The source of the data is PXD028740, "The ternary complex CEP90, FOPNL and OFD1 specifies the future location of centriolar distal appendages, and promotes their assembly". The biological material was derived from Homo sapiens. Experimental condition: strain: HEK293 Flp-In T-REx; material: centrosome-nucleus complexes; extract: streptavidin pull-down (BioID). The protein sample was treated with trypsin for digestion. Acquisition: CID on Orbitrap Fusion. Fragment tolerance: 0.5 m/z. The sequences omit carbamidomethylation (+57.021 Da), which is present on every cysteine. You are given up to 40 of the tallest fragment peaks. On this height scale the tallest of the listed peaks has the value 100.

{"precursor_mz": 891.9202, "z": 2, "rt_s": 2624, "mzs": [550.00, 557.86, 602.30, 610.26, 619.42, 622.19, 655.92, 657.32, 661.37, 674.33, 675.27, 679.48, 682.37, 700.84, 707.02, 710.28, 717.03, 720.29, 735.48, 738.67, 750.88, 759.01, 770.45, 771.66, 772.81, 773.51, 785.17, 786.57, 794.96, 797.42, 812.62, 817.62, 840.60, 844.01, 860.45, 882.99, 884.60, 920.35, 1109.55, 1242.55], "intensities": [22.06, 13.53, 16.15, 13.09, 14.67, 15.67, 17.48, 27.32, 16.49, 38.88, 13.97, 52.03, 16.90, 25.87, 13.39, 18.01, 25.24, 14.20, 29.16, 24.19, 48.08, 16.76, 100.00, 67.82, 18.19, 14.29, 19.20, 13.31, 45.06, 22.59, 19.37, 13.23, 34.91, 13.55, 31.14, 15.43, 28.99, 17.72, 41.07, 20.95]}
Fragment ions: y8 at 797.42 | y9 +S at 884.60 | y11 +PQ at 1109.55 | y15++ at 770.45 | b7 at 674.33 | precursor-H2O++ at 882.99 | b7 iso1 at 675.27
Assignment: AGDPGEM[Oxidation]PQSPTGLGQPK
Certainty: 0.90
Modified residues: oxidation on M7 | Error: +0.2 ppm | From protein: Bromodomain adjacent to zinc finger domain protein 2A (BAZ2A, Q9UIF9) | Location: 1388-1405 | Precursor neutral mass: 1781.826 Da | Order not shown by the fragments: A1-D3, P4-M7, P8-Q9, P11-K18